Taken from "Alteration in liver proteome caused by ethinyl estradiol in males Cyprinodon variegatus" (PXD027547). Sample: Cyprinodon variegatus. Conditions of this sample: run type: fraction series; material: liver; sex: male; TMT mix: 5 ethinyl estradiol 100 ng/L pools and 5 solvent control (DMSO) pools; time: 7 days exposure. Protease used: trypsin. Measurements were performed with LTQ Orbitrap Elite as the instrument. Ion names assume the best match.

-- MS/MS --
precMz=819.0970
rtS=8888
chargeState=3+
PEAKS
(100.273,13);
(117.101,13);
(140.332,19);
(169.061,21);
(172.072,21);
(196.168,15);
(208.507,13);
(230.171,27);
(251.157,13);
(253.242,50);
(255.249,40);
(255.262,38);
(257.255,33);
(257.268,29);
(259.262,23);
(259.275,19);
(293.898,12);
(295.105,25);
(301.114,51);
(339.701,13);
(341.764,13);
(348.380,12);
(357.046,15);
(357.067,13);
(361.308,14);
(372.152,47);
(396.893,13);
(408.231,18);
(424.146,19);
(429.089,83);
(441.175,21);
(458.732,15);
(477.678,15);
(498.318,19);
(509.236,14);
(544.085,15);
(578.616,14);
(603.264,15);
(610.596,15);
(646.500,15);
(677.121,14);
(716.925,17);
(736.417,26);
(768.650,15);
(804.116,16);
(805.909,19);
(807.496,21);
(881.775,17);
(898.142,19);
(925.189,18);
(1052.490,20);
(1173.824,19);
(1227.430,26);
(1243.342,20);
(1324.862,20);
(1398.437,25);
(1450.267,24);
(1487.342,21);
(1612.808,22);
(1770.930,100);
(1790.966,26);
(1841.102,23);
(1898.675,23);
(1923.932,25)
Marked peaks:
y11 1770.93
b3 301.11
b4 372.15
intact tag 230.17
y8++ 736.42
b2-H2O 169.06
b5-H2O 441.18
y4++ 498.32
ID: [Acetyl]-SGNASILPSDEAFEDFK[TMT6plex]K[TMT6plex]
Estimated confidence: 90%
Error: +0.3 ppm
Intensity explained: 21%
Bond coverage: 5 of 17
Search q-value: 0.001
Taxon: Cyprinodon variegatus
Precursor neutral mass: 2454.269 Da
Residues whose order the peaks leave open: S1-N3, S5-L7, P8-D10, E11-E14, D15-K18